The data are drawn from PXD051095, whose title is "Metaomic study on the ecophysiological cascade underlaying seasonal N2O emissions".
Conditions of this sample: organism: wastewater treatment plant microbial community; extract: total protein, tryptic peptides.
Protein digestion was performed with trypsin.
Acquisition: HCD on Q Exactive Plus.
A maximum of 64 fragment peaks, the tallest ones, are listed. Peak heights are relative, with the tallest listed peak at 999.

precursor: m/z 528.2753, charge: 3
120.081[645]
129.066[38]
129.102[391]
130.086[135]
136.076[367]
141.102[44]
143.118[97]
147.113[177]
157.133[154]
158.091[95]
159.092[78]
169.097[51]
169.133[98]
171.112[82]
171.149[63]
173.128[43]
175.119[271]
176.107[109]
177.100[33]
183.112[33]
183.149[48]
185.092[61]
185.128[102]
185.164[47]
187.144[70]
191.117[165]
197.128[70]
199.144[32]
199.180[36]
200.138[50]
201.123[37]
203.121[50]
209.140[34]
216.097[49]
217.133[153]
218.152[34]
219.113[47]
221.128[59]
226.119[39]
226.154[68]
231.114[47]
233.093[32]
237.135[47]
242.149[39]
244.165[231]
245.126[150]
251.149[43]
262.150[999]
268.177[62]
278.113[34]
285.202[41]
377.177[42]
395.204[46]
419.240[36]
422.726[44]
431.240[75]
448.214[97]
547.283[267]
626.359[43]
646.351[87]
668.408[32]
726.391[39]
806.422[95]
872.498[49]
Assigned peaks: {"y1 +R": 175.119, "y2 +S": 262.150, "y3 +D": 377.177, "y4 +A": 448.214, "y5 +V": 547.283, "y6 +V": 646.351, "b2 +KR": 285.202, "b6": 806.422, "y1-NH3": 158.091, "y2-NH3": 245.126, "y4-NH3++": 216.097, "b2-NH3": 268.177, "b6-NH3++": 395.204, "int. VA-CO": 143.118, "int. VA": 171.112, "int. VV-CO": 171.149, "int. VV": 199.144, "int. MV-CO": 203.121, "int. MV": 231.114, "int. YN": 278.113, "imm. F": 120.081, "imm. Y": 136.076}
Leading candidate: KRPFYNMVVADSR
ID confidence: very strong, 99%
Other possibilities: none found
Modified residues: none
Elemental formula: C70H111N21O19S
Monoisotopic mass: 1581.8086 Da
Precursor error: -2.8 ppm
Explained intensity: 54%
From protein: Small ribosomal subunit protein bS16 (rpsP, A0A080LT65)
Location: 13-25
Neutral mass: 1581.804 Da